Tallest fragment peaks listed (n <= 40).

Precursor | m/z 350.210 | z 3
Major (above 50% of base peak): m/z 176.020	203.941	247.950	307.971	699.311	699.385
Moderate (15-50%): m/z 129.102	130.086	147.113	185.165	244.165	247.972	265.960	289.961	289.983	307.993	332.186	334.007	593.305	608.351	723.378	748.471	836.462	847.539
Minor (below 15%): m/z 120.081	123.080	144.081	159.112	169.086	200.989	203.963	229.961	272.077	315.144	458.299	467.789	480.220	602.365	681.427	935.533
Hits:
1) IVIDHGAVPK - 99%
Intensity explained: 17% | Cleavages seen: 6 of 9 | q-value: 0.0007 | Observed mass: 1047.608 Da
Labelled peaks:
* 129.102 = y1-H2O
* 130.086 = y1-NH3
* 147.113 = y1
* 185.165 = a2
* 244.165 = y2
* 608.351 = y6
* 723.378 = y7
* 836.462 = y8
* 935.533 = y9

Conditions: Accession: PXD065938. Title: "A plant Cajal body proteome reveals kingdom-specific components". Species: Nicotiana benthamiana. Formaldehyde-fixed leaves; FANS then FAPS of CoilinA-GFP particles, ultracentrifugation; or TurboID biotin labelling with streptavidin enrichment. SDS-PAGE in-gel digestion, C18 StageTips; nanoLC-MS/MS on Exploris 480 (top20 HCD) or Q Exactive HF (top7). The digesting enzyme was trypsin. Multiply charged fragments may be listed at their singly charged m/z, since the data were charge-deconvoluted.